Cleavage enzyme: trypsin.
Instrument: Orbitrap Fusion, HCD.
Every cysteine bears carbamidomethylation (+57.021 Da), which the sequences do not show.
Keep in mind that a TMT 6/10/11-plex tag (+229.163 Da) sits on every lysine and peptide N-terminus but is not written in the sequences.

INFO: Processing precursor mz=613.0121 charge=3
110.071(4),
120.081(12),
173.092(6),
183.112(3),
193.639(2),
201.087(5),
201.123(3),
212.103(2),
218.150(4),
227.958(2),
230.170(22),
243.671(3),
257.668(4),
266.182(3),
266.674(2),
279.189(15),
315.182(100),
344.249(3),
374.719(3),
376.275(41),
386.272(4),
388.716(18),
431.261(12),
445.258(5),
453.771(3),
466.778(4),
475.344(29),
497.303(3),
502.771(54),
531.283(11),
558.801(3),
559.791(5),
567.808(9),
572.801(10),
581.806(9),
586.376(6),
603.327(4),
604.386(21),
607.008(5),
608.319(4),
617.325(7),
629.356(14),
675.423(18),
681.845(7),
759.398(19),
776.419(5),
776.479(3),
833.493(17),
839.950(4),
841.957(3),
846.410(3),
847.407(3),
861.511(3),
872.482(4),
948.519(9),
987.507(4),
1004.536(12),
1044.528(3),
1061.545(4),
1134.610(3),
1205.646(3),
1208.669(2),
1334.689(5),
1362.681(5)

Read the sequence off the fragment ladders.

With a charge of 3+, the precursor at m/z 613.0121 amounts to 1836.014 Da as a neutral molecule.

y ions, from the C-terminus, starting at water plus a proton (19.018):
y1 376.275: +357.257 = K(+229.16)
y2 475.344: +99.069 = V
y3 604.386: +129.042 = E
y4 675.423: +71.037 = A
y6 833.493: +158.070 = possibly A + S, or G + T (order not shown)
y7 948.519: +115.026 = D
y9 1208.669: +260.150 = possibly F + L/I (order not shown)
Difference between MH+ and the last y ion: 628.35 = unidentified residues

b series (read from the N-terminus; start 1.007, a proton):
b1 386.272: +385.265 = R with the terminal +229.16
b3 629.356: +243.084 = possibly D + Q, or E + N, or G + W (order not shown)
b4 776.419: +147.063 = F
b6 1004.536: +228.117 = possibly D + L/I, or E + V (order not shown)
b? 1362.681: +358.145 = unidentified residues
Step from the final b ion to the whole peptide (MH+ - H2O): 456.33 = possibly K(+229.16) + V (order not shown)

The complement of y 948.519 lies 113.09 from b 776.419: L/I

Reading, N- to C-terminus: R[gap 243.084]FLD[gap 158.070]AEVK (unresolved stretches are given as masses). Any L could be I.

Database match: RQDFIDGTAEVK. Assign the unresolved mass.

Gap 243.084 -> QD (243.086)
Gap 158.070 -> GT (158.069)
Whole peptide: calculated 1836.015 Da, measured 1836.014.

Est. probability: 99%
What each peak is: 120.081 [imm F] | 173.092 [int. TA] | 193.639 [b1++] | 201.087 [int. AE] | 230.170 [intact tag] | 257.668 [b2++] | 315.182 [b3++] | 376.275 [y1] | 386.272 [b1] | 388.716 [b4++] | 445.258 [b5++] | 475.344 [y2] | 497.303 [b2-NH3] | 502.771 [b6++] | 531.283 [b7++] | 572.801 [b8-H2O++] | 581.806 [b8++] | 586.376 [y3-H2O] | 604.386 [y3] | 607.008 [prec-H2O+++] | 608.319 [b9-H2O++] | 617.325 [b9++] | 629.356 [b3] | 675.423 [y4] | 681.845 [b10++] | 759.398 [b4-NH3] | 776.419 [b4] | 833.493 [y6] | 872.482 [b5-NH3] | 948.519 [y7] | 987.507 [b6-NH3] | 1004.536 [b6] | 1044.528 [b7-NH3] | 1208.669 [y9] | 1334.689 [a10] | 1362.681 [b10]